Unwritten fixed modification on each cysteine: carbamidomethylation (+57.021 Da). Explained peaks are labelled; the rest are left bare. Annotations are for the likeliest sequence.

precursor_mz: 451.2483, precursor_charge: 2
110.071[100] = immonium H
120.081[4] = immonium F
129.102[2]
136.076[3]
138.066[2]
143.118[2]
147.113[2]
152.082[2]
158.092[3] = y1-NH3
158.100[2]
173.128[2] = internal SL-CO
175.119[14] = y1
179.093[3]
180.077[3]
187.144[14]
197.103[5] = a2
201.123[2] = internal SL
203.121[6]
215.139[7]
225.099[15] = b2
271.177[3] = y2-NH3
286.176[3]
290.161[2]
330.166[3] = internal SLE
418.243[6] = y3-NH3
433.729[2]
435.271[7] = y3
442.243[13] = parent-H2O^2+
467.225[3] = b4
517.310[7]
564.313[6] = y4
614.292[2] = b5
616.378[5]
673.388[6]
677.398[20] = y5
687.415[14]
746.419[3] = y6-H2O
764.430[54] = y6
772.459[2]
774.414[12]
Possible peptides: {"HSLEFLR": "very strong"}
Molecular formula: C41H64N12O11; Calculated mass: 900.4818 Da; Mass error: +0.3 ppm; Share of listed intensity explained: 72%; Backbone bonds with an ion: 6 of 6; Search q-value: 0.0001; Taxon: Dehalobacter restrictus; Order taken from the database: none
Probably co-isolated: TLAVVGVSR, 2+, precursor 451.28. Ions: 215.14 is b2; 286.18 is b3; 517.31 is y5; 616.38 is y6; 687.42 is y7

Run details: The sample comes from Dehalobacter restrictus. Sonication lysis, ultracentrifugation into soluble and membrane fractions, RapiGest, reduction/alkylation, Trypsin/LysC digestion, C18 stage tip; nanoLC C18 150 min gradient on Orbitrap Exploris 480, DDA top10 HCD. The digesting enzyme was trypsin. Instrument: Orbitrap Exploris 480; fragmentation: HCD.